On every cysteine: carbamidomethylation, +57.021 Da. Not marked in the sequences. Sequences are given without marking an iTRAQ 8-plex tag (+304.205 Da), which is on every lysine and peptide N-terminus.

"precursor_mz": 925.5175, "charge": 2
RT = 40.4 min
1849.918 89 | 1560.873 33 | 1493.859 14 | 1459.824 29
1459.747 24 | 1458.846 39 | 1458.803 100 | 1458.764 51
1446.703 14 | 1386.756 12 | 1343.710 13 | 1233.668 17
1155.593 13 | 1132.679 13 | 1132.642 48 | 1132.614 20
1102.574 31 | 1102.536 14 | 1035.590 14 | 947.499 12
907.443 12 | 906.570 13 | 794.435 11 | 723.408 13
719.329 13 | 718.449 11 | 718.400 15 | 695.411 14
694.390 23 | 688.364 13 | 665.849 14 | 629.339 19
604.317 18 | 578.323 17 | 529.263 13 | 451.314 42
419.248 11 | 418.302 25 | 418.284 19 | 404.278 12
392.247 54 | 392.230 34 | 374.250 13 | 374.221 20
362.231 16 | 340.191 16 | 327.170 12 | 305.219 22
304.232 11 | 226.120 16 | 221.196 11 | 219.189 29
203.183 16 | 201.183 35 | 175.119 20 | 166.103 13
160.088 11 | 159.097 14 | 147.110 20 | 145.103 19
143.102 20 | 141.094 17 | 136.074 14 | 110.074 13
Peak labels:
y1	175.119
int. PQT	327.170
b1	392.247
y6	694.390
b4	718.400
y9	1035.590
y10	1132.642
y11	1233.668
y12-H2O	1343.710
y13	1458.803
Top candidate: SPQTPELVSALTFR [0.90]
Chemical formula: C76[13C]7H136N21[15N]O25; Precursor error: -2.6 ppm; Share of listed intensity explained: 23%; Organism: Felis catus; Measured neutral mass: 1849.020 Da; Order not fixed by the main ion series: P2-Q3, E6-V8, S9-F13

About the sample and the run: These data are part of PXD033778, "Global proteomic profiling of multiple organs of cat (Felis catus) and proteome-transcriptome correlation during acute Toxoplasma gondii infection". The sample derives from Felis catus. Recorded for this sample: time: 7 days post-infection. Peptides were produced with trypsin as the protease. Data acquired on TripleTOF 5600.